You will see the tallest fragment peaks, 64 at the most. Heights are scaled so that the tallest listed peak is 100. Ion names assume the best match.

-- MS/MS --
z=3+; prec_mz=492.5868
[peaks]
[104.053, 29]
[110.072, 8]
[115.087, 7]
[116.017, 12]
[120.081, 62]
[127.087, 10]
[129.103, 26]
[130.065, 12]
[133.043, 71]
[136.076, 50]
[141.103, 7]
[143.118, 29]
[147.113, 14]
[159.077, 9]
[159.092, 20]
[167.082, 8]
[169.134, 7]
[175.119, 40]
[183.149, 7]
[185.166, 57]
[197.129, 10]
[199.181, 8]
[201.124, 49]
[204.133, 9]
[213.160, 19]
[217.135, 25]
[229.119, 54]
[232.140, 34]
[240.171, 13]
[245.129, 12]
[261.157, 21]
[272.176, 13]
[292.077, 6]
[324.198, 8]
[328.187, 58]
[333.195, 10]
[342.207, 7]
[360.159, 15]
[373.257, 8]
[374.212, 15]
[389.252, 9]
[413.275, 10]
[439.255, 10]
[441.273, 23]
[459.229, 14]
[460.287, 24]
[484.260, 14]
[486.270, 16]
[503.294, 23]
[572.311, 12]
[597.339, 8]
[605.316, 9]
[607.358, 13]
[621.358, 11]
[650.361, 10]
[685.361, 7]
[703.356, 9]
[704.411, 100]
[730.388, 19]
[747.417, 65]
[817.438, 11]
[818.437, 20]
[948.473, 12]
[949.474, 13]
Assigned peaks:
ion	m/z
y1	175.119
y4	484.260
y5	597.339
y7	817.438
y8	948.473
b2	229.119
a2	201.124
immonium M	104.053
immonium H	110.072
immonium Y	136.076
immonium W	159.092
y8 iso1	949.474
Possible identities:
1) VEWLMGYLTAHR - very high
Elemental formula: C68H102N18O17S | Calculated monoisotopic mass: 1474.7391 Da | Intensity explained: 23% | Bonds covered: 6 of 11 | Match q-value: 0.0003 | Organism: Enterobacter cloacae | Stretches of unproven order: V1-E2, W3-L4, G6-Y7, T9-H11

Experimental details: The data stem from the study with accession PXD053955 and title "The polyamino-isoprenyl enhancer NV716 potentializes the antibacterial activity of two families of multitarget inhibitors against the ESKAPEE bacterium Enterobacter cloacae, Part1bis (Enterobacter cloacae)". In terms of species, the sample is from Enterobacter cloacae. Sample details: strain: ATCC 23355; material: cell lysate; extract: streptavidin enrichment of click-labelled proteins. Protease used: trypsin. These spectra were measured on Q Exactive Plus. Note that fragments of known charge are reported as if singly charged.